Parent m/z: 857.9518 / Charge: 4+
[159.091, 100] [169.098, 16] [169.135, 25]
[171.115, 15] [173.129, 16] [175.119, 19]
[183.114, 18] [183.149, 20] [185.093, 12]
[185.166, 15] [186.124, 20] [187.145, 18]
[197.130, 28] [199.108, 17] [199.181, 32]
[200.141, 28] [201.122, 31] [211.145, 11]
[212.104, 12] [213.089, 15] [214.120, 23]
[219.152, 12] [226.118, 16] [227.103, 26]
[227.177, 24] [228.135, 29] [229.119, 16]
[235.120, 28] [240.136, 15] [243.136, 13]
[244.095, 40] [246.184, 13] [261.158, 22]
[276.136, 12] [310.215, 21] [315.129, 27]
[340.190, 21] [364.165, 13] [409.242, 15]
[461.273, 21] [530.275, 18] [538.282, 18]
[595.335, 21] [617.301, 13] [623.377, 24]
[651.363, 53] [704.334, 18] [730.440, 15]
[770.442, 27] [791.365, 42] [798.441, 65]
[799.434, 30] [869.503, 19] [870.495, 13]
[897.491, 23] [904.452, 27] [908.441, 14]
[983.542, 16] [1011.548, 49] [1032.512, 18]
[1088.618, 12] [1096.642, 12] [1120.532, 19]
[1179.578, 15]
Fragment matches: 246.184 (y2 +VK), 409.242 (y3 +Y), 595.335 (y4 +W), 538.282 (b4), 651.363 (b5 +L), 798.441 (b6 +F), 897.491 (b7 +V), 1011.548 (b8 +N), 770.442 (a6), 364.165 (internal-EPH), 159.091 (imm. W)
Top candidate: RFAYLFVNINVTSEPHEVSALWFLWYVK
Confidence in the match: fairly high
Lower-ranked matches: none found
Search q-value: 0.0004
Precursor neutral mass: 3427.778 Da

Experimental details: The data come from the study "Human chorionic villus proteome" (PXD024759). The sample comes from Homo sapiens. The sample: material: chorionic villus. Digestion was done with trypsin. The mass spectrometer was Q Exactive.